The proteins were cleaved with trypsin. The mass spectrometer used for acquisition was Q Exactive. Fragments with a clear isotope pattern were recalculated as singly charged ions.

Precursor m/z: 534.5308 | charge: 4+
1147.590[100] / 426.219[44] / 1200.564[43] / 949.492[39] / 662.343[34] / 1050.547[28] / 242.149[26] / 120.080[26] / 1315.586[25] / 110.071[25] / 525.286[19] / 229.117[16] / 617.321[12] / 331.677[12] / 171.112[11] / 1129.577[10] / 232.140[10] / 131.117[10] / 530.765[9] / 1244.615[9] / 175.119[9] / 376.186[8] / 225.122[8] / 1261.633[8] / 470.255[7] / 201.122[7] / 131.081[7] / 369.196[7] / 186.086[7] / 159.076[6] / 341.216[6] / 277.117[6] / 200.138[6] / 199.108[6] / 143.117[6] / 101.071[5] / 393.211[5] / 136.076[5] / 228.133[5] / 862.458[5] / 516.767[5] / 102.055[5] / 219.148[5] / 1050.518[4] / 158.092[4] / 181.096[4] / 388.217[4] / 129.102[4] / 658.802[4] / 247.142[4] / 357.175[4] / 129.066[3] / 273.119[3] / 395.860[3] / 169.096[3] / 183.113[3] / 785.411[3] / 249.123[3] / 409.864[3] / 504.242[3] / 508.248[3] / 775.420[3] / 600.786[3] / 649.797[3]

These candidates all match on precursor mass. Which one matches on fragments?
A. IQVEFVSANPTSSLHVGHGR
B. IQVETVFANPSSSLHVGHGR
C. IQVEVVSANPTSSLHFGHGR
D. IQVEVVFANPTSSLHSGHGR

A
Counting the matched b and y ions gives 18 for A, 14 for B, 7 for C and 7 for D.

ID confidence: 0.99
Annotation: [(175.12, "y1"), (232.14, "y2"), (369.20, "y3"), (426.22, "y4"), (525.29, "y5"), (662.34, "y6"), (331.68, "y6 2+"), (775.42, "y7"), (388.22, "y7 2+"), (862.46, "y8"), (949.49, "y9"), (1050.55, "y10"), (1147.59, "y11"), (1261.63, "y12"), (242.15, "b2"), (341.22, "b3"), (470.26, "b4"), (617.32, "b5"), (158.09, "y1-NH3"), (516.77, "y10-H2O 2+"), (1129.58, "y11-H2O"), (1244.62, "y12-NH3"), (225.12, "b2-NH3"), (785.41, "b7-H2O"), (131.08, "internal-SA-CO"), (159.08, "internal-SA"), (171.11, "internal-PT-CO"), (181.10, "internal-PT-H2O"), (183.11, "internal-SL-H2O"), (186.09, "internal-AN"), (199.11, "internal-PT"), (200.14, "internal-QV-CO"), (201.12, "internal-SL"), (219.15, "internal-FV-CO"), (228.13, "internal-QV"), (229.12, "internal-VE"), (247.14, "internal-FV"), (249.12, "internal-EF-CO"), (273.12, "internal-SAN"), (277.12, "internal-EF"), (357.18, "internal-QVE"), (376.19, "internal-VEF"), (504.24, "internal-QVEF"), (101.07, "immonium Q"), (102.06, "immonium E"), (110.07, "immonium H"), (120.08, "immonium F")]